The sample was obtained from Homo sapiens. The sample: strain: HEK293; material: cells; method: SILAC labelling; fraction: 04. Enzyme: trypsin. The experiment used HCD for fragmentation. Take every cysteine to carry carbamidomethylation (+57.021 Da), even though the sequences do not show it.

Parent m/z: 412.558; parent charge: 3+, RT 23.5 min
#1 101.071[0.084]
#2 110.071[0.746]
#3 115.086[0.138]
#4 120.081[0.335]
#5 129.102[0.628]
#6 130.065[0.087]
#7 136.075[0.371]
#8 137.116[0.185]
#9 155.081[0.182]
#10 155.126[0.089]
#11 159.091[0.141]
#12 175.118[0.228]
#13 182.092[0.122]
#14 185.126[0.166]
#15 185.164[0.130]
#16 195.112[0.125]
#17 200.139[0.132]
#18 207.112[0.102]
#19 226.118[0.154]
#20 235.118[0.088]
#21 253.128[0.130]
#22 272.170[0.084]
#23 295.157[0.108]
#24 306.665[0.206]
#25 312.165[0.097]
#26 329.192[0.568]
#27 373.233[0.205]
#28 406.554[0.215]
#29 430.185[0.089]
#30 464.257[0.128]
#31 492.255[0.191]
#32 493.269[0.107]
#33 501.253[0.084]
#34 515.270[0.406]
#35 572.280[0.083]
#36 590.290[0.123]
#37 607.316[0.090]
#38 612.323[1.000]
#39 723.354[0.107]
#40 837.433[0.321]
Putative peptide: QAAKPQPWGPR
Probability correct: 0.99
Not ruled out: none close
Modified residues: none; Chemical formula: C56H86N18O14; Cleavages seen: 6 of 10; From protein: Pericentrin (PCNT, O95613); Taxon: Homo sapiens; Order not fixed by the main ion series: Q1-K4, P5-Q6
Explained peaks:
- y(1)+, 175.12
- y(2)+, 272.17
- y(3)+, 329.19
- y(4)+, 515.27
- y(5)+, 612.32
- y(5)++, 306.67
- y(7)+, 837.43
- y(3)-NH3+, 312.17
- y(6)-NH3+, 723.35
- b(2)-H2O+, 182.09
- b(3)-H2O+, 253.13
- b(6)-NH3+, 607.32
- a(1)+, 101.07
- parent-H2O+++, 406.55
- int. GP, 155.08
- int. AK, 200.14
- int. PQ, 226.12
- immonium W, 159.09